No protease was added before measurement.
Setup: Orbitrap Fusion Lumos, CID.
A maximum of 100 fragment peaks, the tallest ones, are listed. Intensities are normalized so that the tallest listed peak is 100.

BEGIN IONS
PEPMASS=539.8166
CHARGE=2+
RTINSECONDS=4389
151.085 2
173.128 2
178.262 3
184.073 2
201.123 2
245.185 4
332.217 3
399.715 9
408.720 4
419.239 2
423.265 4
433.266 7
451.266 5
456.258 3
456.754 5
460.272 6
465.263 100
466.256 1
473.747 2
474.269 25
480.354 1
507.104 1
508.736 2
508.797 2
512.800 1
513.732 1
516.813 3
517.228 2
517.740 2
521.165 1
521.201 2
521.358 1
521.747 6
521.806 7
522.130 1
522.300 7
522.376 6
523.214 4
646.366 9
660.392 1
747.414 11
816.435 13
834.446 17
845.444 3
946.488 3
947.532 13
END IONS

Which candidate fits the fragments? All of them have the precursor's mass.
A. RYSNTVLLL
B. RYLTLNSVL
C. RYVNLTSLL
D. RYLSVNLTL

C fits best. Counting the matched b and y ions gives 4 for A, 3 for B, 10 for C and 4 for D.

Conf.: 0.99
Peak identities:
internal SL-CO: 173.128
internal SL: 201.123
y2+: 245.185
y3+: 332.217
b7-H2O++: 408.720
b3+: 419.239
y4+: 433.266
b8-H2O++: 465.263
b8++: 474.269
b5+: 646.366
y6+: 660.392
b6+: 747.414
b7-H2O+: 816.435
b7+: 834.446
b8+: 947.532